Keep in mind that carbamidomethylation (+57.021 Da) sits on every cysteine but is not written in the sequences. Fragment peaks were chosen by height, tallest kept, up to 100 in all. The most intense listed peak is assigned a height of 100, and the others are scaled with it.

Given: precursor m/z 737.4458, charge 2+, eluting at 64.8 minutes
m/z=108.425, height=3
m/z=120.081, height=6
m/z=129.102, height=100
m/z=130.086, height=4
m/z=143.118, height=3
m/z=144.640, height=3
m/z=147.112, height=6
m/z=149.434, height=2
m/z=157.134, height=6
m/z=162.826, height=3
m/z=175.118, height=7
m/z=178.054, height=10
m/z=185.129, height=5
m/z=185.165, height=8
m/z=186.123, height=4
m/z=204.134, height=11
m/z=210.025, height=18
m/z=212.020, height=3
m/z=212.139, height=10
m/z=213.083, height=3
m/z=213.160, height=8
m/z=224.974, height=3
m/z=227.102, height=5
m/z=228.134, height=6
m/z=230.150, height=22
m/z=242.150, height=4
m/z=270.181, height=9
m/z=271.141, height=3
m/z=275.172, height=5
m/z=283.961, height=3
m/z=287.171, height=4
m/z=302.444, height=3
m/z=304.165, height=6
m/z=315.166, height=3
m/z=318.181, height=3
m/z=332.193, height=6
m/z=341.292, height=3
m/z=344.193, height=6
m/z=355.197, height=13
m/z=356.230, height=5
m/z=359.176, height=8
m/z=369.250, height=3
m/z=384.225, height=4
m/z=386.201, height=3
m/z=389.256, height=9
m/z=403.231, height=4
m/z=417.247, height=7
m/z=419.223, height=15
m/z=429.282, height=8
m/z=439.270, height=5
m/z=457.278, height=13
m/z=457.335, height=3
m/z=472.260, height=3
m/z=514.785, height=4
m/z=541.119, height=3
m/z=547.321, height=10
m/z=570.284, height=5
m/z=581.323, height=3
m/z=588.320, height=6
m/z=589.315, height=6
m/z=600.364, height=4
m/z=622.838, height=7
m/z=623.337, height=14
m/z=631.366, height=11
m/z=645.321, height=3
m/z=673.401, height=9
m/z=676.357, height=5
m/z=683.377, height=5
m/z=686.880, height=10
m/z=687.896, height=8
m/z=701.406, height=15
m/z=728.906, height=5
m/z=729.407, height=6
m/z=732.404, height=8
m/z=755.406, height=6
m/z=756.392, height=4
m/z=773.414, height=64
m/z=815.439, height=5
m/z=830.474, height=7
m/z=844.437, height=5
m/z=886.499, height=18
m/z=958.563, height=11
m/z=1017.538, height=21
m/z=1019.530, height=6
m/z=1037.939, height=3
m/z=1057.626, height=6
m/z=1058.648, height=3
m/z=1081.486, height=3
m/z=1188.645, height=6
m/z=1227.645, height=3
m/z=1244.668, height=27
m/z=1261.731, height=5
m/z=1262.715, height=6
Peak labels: imm. F = 120.081; y1-H2O = 129.102; y1-NH3 = 130.086; y1 = 147.112; a2 = 185.165; b2 = 213.160; b3 = 270.181; y3 = 275.172; y4-NH3 = 386.201; a4 = 389.256; y4 = 403.231; b4 = 417.247; b11++ = 600.364; y12++ = 631.366; y13++ = 687.896; y8 = 830.474; y9 = 958.563; y10 = 1057.626; y12 = 1261.731
Best candidate: VLGFVKVAKEQGAK - 90%
PTMs: none | Formula: C68H116N18O18 | Precursor error: +3.8 ppm | Bond coverage: 9 of 13 | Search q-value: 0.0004 | Species: Homo sapiens | Order not shown by the fragments: V7-E10, G12-A13

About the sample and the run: The study covers Homo sapiens and Mus musculus. The peptides come from proteins digested with trypsin. Data acquired on Q Exactive.